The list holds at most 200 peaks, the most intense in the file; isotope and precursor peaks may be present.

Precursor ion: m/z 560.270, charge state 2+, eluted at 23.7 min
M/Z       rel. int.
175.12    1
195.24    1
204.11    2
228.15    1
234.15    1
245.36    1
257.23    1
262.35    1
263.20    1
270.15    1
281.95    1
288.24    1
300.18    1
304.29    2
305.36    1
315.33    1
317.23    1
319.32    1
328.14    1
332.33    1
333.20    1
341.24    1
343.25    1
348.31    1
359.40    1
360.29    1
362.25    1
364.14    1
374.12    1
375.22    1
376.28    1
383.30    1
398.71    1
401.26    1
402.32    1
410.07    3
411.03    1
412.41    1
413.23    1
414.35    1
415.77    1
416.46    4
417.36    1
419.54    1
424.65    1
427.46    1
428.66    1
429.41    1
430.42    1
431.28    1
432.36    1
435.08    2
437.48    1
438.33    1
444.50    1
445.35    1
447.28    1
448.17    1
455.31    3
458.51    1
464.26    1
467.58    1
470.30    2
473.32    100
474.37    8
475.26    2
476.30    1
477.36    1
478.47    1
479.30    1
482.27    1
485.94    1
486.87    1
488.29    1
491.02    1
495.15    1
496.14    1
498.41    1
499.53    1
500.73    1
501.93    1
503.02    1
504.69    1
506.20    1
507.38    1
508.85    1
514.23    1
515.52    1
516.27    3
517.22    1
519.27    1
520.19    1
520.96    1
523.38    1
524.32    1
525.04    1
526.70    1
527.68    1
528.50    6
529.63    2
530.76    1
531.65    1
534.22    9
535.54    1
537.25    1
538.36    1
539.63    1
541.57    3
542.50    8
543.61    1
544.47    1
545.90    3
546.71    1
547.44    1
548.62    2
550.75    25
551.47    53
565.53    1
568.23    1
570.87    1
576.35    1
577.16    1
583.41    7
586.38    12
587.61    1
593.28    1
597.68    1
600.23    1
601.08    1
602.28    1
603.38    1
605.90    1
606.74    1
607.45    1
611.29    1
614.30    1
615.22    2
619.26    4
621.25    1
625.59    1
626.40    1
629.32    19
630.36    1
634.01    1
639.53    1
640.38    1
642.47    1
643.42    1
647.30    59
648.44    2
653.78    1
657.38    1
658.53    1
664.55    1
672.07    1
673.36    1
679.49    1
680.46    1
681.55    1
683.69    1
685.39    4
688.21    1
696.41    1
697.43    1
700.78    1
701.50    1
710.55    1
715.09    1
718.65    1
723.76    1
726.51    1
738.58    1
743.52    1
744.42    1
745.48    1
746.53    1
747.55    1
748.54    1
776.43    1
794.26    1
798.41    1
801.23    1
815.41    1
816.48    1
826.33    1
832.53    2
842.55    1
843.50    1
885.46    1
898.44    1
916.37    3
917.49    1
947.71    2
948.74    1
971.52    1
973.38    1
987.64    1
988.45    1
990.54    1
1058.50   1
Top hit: ATDM[Oxidation]VIPGN[Deamidated]GK [confident, 99%]
PTMs: oxidation on M4 and deamidation on N9; Formula: C46H78N12O18S; Monoisotopic mass: 1118.5278 Da; Cleavages seen: 5 of 10; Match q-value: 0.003
Peaks accounted for: 455.31 = y5-H2O, 473.32 = y5, 534.22 = b5, 551.47 = prec-H2O(2+), 586.38 = y6, 619.26 = a6, 629.32 = b6-H2O, 630.36 = b6-H2O+i, 647.30 = b6, 648.44 = b6+i, 685.39 = y7, 832.53 = y8, 916.37 = b9, 917.49 = b9+i

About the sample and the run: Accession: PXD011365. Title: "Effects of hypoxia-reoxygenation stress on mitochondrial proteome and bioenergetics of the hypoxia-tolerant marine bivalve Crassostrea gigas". This sample is of Magallana gigas origin. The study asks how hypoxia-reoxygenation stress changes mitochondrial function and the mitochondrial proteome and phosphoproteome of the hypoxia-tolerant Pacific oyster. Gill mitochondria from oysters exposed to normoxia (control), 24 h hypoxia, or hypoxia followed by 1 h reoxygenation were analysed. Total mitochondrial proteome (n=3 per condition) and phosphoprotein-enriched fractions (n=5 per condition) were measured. Sample conditions: material: gill mitochondria. The proteins had been digested by trypsin. Acquired with CID fragmentation. Fragments were measured at unit resolution, so match them within 0.5 m/z.